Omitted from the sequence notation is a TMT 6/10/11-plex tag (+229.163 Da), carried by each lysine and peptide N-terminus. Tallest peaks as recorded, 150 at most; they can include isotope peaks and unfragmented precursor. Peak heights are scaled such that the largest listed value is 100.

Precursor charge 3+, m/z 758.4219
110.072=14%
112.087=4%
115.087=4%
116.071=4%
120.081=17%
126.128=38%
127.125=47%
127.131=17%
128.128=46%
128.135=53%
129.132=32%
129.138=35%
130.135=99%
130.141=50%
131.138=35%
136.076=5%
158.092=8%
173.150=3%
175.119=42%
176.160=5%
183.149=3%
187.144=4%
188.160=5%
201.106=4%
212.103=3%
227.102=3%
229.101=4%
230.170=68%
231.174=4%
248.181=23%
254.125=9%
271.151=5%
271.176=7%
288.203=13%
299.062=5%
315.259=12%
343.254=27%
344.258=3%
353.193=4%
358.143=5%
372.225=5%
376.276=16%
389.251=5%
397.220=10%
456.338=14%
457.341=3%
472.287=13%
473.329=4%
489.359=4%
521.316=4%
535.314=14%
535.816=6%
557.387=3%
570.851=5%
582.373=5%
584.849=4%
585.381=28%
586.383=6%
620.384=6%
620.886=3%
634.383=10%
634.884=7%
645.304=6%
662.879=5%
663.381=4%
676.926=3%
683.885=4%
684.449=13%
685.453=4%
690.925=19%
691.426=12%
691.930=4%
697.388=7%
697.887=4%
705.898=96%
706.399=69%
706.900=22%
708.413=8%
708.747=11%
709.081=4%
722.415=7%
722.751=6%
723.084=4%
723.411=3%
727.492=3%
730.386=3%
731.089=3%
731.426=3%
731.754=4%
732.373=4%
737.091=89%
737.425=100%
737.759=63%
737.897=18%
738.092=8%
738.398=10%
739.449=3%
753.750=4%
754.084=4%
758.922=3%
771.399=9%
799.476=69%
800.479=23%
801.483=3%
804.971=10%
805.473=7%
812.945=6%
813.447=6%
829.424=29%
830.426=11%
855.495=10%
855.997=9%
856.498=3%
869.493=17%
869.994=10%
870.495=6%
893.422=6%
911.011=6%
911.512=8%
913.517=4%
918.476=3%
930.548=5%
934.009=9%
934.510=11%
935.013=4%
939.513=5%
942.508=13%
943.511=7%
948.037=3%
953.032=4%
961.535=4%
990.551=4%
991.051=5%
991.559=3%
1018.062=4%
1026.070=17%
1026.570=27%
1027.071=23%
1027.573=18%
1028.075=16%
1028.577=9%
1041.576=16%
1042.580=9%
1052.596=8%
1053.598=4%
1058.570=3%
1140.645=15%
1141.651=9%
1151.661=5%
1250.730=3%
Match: LLEVDNRVVLPMEM[+15.9949]TIR (prob. 60%); alternatively LLEVDNRVVLPM[+15.9949]EMTIR (prob. 40%)
The doubt is over which residue is modified.
Neutral mass: 2272.244 Da
What each peak is (top candidate):
parent-CH4SO+++ M+1	737.425
reporter ion	130.135
y12-CH4SO++	705.898
parent-CH4SO+++	737.091
b5	799.476
y12-CH4SO++ M+1	706.399
cleaved tag	230.170
parent-CH4SO+++ M+2	737.759
reporter ion	128.135
reporter ion	130.141
reporter ion	127.125
reporter ion	128.128
y1	175.119
reporter ion	126.128
reporter ion	129.138
reporter ion	131.138
reporter ion	129.132
y7-CH4SO	829.424
b3	585.381
b1	343.254
b5 M+1	800.479
y12-CH4SO++ M+2	706.900
b10++	690.925
y12++	737.897
b13++	869.493
reporter ion	127.131
y9-CH4SO	1041.576
y10-CH4SO	1140.645
b7++	535.314
b2	456.338
y8-CH4SO	942.508
y4-CH4SO	472.287
b4	684.449
y2	288.203
b10++ M+1	691.426
a1	315.259
y7-CH4SO M+1	830.426
b14-H2O++ M+1	934.510
b12++	804.971
b13++ M+1	869.994
b9++	634.383
y12++ M+1	738.398
b14-H2O++	934.009
y9-CH4SO M+1	1042.580
y10-CH4SO M+1	1141.651
b7-NH3	1052.596
y1-NH3	158.092
parent-CH4SO+++ M+3	738.092
y8-CH4SO M+1	943.511
y2-NH3	271.176
b9++ M+1	634.884
b12++ M+1	805.473
b3 M+1	586.383
b7++ M+1	535.816
b13++ M+2	870.495
y7	893.422
y3	389.251
int PME	358.143
y3-NH3	372.225
b8-NH3	1151.661
b14-H2O++ M+2	935.013
b4 M+1	685.453
b8++	584.849
R-NH3 immonium	112.087
b6	913.517
y6-CH4SO	732.373
b7-NH3 M+1	1053.598
b10++ M+2	691.930
cleaved tag M+1	231.174
b1 M+1	344.258
a3	557.387
b9-NH3	1250.730
b11++	739.449
b5 M+2	801.483
b2 M+1	457.341

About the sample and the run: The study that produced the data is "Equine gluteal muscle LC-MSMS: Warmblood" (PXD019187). The sample derives from Equus caballus. Conditions of this sample: strain: Warmblood; material: gluteus medius muscle; mixed groups: myofibrillar myopathy and control horses in one TMT10 set; extract: RIPA buffer protein extract, tryptic peptides. The enzyme used for digestion was trypsin. Measured on Q Exactive HF.